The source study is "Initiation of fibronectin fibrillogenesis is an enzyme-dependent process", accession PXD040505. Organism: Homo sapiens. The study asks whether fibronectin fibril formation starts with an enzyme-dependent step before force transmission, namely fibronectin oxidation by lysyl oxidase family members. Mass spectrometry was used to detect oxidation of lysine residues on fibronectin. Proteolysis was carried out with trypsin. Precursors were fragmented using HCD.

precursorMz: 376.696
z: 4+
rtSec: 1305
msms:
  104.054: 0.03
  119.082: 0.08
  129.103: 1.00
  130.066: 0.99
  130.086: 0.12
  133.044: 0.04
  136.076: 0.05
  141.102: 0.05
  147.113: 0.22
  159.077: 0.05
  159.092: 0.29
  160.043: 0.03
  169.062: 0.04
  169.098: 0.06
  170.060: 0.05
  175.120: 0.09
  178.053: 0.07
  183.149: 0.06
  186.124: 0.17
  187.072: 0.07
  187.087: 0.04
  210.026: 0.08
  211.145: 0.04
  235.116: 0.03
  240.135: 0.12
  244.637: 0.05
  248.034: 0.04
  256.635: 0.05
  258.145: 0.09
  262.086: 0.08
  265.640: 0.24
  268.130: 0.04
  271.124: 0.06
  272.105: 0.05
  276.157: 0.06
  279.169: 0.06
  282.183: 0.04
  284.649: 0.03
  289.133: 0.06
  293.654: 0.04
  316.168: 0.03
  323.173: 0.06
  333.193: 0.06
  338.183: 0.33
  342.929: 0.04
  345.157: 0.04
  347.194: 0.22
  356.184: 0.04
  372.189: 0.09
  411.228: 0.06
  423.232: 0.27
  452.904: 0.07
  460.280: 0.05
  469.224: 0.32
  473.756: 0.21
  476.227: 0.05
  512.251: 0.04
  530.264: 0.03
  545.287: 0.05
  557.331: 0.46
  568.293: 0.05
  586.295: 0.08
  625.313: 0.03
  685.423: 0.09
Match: GKGEWTC[+57.0215]KPIAEK (confidence 0.99)
Mods: carbamidomethylation on C7
Theoretical neutral mass: 1502.7551 Da
Intensity explained: 53%
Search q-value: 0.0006
Precursor neutral mass: 1502.755 Da
Stretches of unproven order: G1-K2, G3-E4
What each peak is:
mz,ion
129.103,y1-H2O
130.086,y1-NH3
133.044,C(cam) immonium
147.113,y1
159.077,int GE-CO
159.092,W immonium
169.062,int GE-H2O
169.098,b2-NH3
183.149,int PI-CO
186.124,b2
187.072,int GE
211.145,int PI
258.145,y2-H2O
262.086,int TC[+57.0215]
271.124,b5-NH3^2
276.157,y2
279.169,y5^2
282.183,int PIA
289.133,int C[+57.0215]K
347.194,y3
372.189,b4
411.228,int PIAE
423.232,y7^2
460.280,y4
473.756,y8^2
557.331,y5
685.423,y6